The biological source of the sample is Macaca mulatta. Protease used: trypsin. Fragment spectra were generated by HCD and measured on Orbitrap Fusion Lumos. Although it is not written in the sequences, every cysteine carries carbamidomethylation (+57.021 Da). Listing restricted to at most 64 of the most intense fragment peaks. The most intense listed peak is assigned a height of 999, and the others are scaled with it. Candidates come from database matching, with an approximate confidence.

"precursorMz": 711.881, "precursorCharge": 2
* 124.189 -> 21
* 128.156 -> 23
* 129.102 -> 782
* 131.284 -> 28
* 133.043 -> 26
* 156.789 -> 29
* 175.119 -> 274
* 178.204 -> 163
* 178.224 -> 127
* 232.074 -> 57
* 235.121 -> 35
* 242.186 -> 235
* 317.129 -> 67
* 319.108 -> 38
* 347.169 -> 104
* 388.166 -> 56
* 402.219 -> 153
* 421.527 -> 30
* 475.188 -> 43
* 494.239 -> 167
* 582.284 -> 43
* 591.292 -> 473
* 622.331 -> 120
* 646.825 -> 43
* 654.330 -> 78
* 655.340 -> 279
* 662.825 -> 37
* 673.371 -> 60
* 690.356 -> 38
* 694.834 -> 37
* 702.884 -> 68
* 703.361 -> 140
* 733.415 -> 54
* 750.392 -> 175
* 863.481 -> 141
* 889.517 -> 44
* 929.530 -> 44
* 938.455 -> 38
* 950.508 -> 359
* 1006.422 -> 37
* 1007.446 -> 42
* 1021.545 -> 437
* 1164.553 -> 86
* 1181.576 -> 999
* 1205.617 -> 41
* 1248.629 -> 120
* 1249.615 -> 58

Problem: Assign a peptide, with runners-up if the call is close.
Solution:
* LKCASLQKFGDR, probability 99%

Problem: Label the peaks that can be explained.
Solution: Imm-C(cam) at 133.043 | y1 at 175.119 | CA internal at 232.074 | b2 at 242.186 | CAS internal at 319.108 | y3 at 347.169 | b3 at 402.219 | y4 at 494.239 | y10-H2O^2 at 582.284 | y10^2 at 591.292 | y5 at 622.331 | y11-NH3^2 at 646.825 | y11^2 at 655.340 | b6 at 673.371 | parent-H2O^2 at 702.884 | parent-NH3^2 at 703.361 | y6 at 750.392 | y7 at 863.481 | b8 at 929.530 | y8 at 950.508 | y9 at 1021.545 | y10-NH3 at 1164.553 | y10 at 1181.576 | b11 at 1248.629